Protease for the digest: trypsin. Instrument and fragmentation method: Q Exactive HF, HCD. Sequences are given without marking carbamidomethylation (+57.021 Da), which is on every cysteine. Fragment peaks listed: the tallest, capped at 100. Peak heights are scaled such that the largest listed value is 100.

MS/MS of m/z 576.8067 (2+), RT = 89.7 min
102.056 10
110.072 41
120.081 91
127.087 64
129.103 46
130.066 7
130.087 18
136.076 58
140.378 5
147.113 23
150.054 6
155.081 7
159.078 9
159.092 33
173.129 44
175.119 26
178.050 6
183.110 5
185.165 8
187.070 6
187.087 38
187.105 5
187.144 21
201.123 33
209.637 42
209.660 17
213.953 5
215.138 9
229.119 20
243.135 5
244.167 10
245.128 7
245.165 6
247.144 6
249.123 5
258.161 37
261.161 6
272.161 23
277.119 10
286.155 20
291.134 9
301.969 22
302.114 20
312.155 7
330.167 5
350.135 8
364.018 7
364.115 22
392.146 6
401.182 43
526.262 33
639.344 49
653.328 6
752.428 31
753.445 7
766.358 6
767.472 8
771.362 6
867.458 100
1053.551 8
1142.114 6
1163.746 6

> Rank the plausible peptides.
#1 VWDILTYSR | 0.99

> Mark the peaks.
m/z 175.119: y1
m/z 526.262: y4
m/z 639.344: y5
m/z 752.428: y6
m/z 867.458: y7
m/z 286.155: b2
m/z 401.182: b3
m/z 245.128: y2-NH3
m/z 258.161: a2
m/z 136.076: imm(Y)
m/z 159.092: imm(W)

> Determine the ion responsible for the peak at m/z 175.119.
mz=175.119; ion=y1; description=the last residue (R), charge 1+

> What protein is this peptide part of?
Nuclear pore complex protein NUP160 (NUP160, Q9C811), residues 253 to 261; the same sequence is also encoded elsewhere (other genes: 5).

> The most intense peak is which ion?
For m/z 867.458, the assignment is y7: the last 7 residues (DILTYSR), charge 1+.

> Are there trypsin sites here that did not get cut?
No missed sites.